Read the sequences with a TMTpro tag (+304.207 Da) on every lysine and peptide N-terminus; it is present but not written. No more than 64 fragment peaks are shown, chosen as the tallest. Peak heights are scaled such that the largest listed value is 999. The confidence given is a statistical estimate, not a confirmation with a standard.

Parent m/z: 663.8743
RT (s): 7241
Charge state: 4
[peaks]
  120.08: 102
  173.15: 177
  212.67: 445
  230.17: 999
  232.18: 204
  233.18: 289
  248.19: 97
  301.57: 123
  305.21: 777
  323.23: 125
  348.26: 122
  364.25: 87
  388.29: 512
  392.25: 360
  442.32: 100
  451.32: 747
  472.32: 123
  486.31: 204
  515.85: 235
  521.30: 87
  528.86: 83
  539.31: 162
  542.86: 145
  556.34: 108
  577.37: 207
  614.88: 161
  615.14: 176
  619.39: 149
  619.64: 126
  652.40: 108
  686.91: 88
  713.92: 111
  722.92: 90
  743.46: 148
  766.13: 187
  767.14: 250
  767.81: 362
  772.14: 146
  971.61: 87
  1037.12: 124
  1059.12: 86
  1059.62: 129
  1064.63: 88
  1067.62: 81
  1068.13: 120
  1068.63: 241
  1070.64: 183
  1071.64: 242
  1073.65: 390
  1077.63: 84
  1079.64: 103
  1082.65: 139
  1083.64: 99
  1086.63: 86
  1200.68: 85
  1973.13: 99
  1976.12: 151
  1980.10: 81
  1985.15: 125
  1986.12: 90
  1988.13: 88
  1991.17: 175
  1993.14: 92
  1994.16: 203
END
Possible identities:
- SFKLS[Phospho]GFS[Phospho]FKK	very high
Calculated monoisotopic mass: 2651.4636 Da | Error: +1.7 ppm | Matched intensity: 28% | Bonds covered: 7 of 10 | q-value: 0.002 | Source protein: Myristoylated alanine-rich C-kinase substrate (Marcks, P26645) | Measured neutral mass: 2651.468 Da | Stretches of unproven order: S5-S8
Peaks accounted for:
y1: 451.32
y2^2: 442.32
y3^2: 515.85
b1: 392.25
b2: 539.31
b3: 971.61
b3^2: 486.31
b4^2: 542.86
y6-H3PO4^2: 652.40
b2-H2O: 521.30
b5-H3PO4^2: 577.37
a1: 364.25
imm. F: 120.08
tag ion: 305.21

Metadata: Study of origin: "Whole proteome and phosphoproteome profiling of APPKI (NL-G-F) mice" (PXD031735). The material is from Mus musculus. Experimental condition: material: brain. Protease used: trypsin. How were the spectra acquired? On Q Exactive HF, using HCD.